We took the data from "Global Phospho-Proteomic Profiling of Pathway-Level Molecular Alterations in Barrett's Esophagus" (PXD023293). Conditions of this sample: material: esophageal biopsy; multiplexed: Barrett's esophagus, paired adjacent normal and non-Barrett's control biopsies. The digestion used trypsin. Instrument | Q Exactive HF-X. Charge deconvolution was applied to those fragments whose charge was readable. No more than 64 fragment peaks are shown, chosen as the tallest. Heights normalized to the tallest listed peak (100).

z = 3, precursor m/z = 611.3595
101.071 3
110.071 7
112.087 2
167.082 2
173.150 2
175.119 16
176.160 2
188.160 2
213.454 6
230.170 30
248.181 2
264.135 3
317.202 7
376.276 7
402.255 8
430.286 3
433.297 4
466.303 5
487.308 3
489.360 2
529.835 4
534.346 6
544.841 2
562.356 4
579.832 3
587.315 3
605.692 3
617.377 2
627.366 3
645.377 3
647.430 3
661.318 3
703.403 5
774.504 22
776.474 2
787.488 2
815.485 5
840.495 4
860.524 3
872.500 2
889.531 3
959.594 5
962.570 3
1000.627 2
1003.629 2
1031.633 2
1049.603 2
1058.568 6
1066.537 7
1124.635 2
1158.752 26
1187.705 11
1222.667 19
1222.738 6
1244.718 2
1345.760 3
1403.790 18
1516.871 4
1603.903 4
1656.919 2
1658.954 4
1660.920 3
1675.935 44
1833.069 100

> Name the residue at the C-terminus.
Residue: arginine (R).

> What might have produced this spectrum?
[TMT6plex]-SIGTGGIQDLK[TMT6plex]ER
Match probability: 99%

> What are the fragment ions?
immonium Q 101.071, immonium R-NH3 112.087, y1 175.119, cleaved tag 230.170, b1 317.202, b2 430.286, b3 487.308, b5-H2O 627.366, b5 645.377, y4 774.504, a7 787.488, b7 815.485, y5-NH3 872.500, y5 889.531, b9 1058.568, y8 1187.705, y9 1244.718, y10 1345.760